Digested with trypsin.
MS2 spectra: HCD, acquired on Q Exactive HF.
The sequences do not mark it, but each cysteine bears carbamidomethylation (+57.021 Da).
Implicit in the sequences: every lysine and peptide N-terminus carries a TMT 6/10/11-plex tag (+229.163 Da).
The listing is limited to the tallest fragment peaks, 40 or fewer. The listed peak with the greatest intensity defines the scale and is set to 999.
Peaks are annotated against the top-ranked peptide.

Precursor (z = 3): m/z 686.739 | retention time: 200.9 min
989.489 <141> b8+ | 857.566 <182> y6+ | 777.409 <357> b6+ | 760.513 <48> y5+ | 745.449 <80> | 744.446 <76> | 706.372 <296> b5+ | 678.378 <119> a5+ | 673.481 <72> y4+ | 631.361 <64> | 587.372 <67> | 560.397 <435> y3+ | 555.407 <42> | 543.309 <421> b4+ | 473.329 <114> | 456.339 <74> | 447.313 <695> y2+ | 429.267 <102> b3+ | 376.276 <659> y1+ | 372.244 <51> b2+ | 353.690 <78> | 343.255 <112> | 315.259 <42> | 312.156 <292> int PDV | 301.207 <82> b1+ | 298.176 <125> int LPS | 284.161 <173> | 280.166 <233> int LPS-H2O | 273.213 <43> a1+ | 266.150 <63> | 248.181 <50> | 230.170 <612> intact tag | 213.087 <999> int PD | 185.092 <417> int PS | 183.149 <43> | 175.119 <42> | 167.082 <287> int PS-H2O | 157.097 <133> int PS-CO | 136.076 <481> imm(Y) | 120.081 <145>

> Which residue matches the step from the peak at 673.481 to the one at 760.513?
The spacing comes out at 87.032. That corresponds to serine (S), residue mass 87.032.

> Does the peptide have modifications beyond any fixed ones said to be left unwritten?
No.

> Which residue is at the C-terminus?
Lysine (K).

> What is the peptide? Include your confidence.
AAGNYAPDVLPSILAK, 99%

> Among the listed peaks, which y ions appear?
y1, y2, y3, y4, y5 and y6.

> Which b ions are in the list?
b1, b2, b3, b4, b5, b6 and b8.

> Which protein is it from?
Branched-chain amino acid aminotransferase (EMIHUDRAFT_429767, R1F672), residues 207 to 222; the same sequence is also encoded elsewhere (other genes: 1).